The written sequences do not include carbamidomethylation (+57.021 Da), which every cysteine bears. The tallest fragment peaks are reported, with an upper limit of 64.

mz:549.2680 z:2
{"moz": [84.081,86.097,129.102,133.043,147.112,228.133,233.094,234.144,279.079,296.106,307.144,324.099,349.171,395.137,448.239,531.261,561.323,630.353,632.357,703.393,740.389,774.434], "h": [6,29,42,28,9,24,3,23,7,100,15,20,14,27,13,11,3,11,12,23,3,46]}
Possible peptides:
- CYAAAIVDSK, firm, 99%
PTMs: only the fixed ones; Mass error: -0.8 ppm; Bonds covered: 8 of 9; Protein match: Orotate phosphoribosyltransferase (pyrE, Q88C92); Location: 52-61; Observed mass: 1096.521 Da
Peak assignments:
296.11,a2
774.43,y8
129.10,y1-H2O
86.10,Imm-L/I
133.04,a1
395.14,b3
234.14,y2
703.39,y7
324.10,b2
349.17,y3
448.24,y4
632.36,y6
147.11,y1
84.08,Imm-K-NH3
561.32,y5

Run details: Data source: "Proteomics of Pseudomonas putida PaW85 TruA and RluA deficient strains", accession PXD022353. This one is from Pseudomonas putida KT2440. Recorded for this sample: strain: PaW85 (KT2440 isogenic); material: whole cells; genotype: rluA deletion; medium: M9 glucose + casamino acids; time: mid-log phase. Enzyme used for proteolysis: trypsin. Tandem mass spectra were obtained on LTQ Orbitrap XL.